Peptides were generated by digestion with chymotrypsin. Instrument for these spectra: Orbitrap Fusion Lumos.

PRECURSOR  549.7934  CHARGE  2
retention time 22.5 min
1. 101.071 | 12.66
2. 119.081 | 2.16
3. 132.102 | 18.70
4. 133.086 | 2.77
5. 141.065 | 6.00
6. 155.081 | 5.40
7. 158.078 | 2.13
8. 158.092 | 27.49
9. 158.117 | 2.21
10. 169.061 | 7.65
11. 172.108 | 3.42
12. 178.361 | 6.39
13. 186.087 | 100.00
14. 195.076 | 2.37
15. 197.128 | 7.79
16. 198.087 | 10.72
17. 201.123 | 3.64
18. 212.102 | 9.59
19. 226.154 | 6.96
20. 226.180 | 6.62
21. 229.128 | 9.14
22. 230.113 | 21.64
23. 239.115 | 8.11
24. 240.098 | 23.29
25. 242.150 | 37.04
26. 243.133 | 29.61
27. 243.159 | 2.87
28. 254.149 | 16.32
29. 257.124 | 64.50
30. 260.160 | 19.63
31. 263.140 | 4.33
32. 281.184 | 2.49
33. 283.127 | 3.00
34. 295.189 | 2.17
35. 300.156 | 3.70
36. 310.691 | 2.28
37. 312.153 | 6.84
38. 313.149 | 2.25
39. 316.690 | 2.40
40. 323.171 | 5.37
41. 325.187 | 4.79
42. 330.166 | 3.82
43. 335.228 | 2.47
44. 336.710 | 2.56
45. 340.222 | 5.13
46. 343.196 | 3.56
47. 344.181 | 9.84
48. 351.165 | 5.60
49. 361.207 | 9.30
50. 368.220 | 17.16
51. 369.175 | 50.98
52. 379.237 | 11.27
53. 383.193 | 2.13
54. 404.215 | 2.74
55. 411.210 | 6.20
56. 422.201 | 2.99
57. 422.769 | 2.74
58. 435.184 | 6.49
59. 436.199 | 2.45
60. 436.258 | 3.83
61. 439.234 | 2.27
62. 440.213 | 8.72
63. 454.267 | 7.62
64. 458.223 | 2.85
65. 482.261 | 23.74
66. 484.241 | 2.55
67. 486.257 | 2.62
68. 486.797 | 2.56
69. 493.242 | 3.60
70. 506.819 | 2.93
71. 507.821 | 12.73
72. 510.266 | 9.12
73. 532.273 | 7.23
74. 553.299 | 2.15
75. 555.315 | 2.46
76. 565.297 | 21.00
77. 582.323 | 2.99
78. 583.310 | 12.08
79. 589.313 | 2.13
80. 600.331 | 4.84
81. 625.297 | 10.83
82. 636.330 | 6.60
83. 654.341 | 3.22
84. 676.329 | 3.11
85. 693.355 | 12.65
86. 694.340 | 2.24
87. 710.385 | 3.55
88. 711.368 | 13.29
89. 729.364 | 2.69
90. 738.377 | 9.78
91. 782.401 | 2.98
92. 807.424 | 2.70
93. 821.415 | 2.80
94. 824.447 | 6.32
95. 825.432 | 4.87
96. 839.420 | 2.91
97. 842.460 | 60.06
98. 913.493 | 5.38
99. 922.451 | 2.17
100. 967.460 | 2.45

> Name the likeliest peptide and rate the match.
NAAPGVDLTQL 99%

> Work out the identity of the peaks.
132.102 y1, 260.160 y2, 361.207 y3, 589.313 y5, 842.460 y8, 913.493 y9, 186.087 b2, 257.124 b3, 510.266 b6, 625.297 b7, 738.377 b8, 839.420 b9, 242.150 y2-H2O, 243.133 y2-NH3, 343.196 y3-H2O, 344.181 y3-NH3, 824.447 y8-H2O, 825.432 y8-NH3, 169.061 b2-NH3, 239.115 b3-H2O, 240.098 b3-NH3, 493.242 b6-NH3, 821.415 b9-H2O, 158.092 a2, 229.128 a3, 710.385 a8, 155.081 int. PG, 212.102 int. TQ-H2O, 230.113 int. TQ, 254.149 int. PGV, 312.153 int. DLT-H2O, 325.187 int. APGV, 330.166 int. DLT, 369.175 int. PGVD, 458.223 int. DLTQ, 482.261 int. PGVDL, 583.310 int. PGVDLT, 101.071 imm. Q

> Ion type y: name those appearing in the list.
y1, y2, y3, y5, y8 and y9.

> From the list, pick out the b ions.
b2, b3, b6, b7, b8 and b9.